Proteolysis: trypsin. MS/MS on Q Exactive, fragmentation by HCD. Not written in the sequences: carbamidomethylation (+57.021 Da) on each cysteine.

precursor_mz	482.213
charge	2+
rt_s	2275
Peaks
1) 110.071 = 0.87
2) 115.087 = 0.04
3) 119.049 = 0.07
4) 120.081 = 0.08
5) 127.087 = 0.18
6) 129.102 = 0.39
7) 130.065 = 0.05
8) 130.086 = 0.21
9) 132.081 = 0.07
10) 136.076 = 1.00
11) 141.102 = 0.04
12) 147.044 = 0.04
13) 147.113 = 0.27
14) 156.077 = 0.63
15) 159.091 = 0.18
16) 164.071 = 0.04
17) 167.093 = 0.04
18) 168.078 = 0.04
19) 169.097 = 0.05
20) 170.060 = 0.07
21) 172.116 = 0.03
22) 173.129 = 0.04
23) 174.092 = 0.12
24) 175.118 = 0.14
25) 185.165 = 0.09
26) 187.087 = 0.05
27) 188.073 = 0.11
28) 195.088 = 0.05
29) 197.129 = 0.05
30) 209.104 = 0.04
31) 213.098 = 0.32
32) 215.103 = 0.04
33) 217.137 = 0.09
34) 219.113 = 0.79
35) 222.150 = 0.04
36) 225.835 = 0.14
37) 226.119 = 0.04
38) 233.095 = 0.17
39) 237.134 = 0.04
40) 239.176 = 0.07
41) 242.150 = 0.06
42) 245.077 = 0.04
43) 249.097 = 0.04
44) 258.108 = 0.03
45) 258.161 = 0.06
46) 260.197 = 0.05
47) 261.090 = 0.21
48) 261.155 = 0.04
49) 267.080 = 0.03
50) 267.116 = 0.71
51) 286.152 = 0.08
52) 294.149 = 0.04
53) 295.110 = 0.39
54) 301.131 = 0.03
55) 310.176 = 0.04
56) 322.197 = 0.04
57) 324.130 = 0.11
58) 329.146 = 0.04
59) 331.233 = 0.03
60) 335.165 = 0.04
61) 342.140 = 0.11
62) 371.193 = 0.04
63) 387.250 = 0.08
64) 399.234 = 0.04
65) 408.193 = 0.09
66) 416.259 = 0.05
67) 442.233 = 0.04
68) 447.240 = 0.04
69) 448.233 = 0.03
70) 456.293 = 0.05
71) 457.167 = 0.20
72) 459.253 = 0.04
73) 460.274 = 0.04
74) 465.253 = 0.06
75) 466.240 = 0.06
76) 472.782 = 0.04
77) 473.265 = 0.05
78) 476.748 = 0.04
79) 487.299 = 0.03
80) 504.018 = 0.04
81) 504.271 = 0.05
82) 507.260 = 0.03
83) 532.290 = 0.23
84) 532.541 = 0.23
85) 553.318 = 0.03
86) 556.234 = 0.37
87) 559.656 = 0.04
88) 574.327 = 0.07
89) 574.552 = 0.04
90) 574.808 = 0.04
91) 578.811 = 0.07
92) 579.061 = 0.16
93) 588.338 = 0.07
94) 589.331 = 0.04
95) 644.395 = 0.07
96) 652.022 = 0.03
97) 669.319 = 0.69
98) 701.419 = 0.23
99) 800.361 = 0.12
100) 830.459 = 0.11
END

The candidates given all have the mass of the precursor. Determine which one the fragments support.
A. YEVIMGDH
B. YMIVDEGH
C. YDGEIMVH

B - YMIVDEGH. Totals of matched b and y ions: 2 for A, 11 for B and 2 for C.

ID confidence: 99%
Peaks accounted for:
110.07 immonium H
136.08 immonium Y
156.08 y1
195.09 y2-H2O
213.10 y2
215.10 VD internal
245.08 DE internal
267.12 a2
295.11 b2
324.13 y3-H2O
335.17 y6^2
342.14 y3
408.19 b3
457.17 y4
507.26 b4
556.23 y5
669.32 y6
800.36 y7